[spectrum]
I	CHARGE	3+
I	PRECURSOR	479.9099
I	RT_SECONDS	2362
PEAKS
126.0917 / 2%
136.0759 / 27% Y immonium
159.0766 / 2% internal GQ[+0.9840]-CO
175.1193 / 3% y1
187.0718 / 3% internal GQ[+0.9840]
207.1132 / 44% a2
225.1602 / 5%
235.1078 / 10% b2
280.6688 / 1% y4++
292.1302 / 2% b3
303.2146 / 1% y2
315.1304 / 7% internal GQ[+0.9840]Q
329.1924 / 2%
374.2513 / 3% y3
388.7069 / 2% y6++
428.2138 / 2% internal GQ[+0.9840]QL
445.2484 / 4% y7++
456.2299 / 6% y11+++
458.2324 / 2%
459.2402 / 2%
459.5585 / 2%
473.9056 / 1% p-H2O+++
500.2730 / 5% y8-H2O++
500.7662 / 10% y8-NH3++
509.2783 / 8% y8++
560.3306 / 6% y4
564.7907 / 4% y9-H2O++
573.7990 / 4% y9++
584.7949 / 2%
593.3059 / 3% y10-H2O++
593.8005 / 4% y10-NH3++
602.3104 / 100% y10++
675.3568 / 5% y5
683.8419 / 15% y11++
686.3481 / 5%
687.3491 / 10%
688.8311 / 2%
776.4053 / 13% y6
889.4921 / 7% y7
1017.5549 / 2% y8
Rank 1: AYGQ[+0.9840]QLTDWAKR (98%)
Molecular formula: C64H96N18O20
Matched intensity: 90%
Bond coverage: 11 of 11
From protein: Protein kinase C and casein kinase substrate in neurons protein 1 (PACSIN1, Q9BY11)
Observed mass: 1436.708 Da

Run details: Sample origin: Homo sapiens. The protease used was trypsin. Spectra were acquired by HCD fragmentation.